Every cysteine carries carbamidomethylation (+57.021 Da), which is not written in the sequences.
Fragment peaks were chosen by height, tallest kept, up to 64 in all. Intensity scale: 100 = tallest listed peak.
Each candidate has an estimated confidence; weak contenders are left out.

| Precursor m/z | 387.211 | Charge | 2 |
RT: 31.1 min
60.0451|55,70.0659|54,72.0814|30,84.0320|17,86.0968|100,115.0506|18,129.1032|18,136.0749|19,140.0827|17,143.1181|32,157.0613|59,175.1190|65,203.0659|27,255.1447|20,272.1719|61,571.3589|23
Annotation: a1 (60.0451); immonium P (70.0659); immonium V (72.0814); immonium L/I (86.0968); y1 (175.1190); b2 (203.0659); y2-NH3 (255.1447); y2 (272.1719); y5 (571.3589)
Possible sequences:
1. SDSLVPR [90%]
Theoretical neutral mass: 772.4079 Da; Explained intensity: 71%; Cleavages seen: 3 of 6; Order not fixed by the main ion series: S1-D2, S3-V5

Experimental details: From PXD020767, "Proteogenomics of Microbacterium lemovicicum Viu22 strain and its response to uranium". The biological source of the sample is Microbacterium sp. LEw-1055. Sample details: strain: Viu22. enzyme=trypsin. The measurements were made on Q Exactive HF.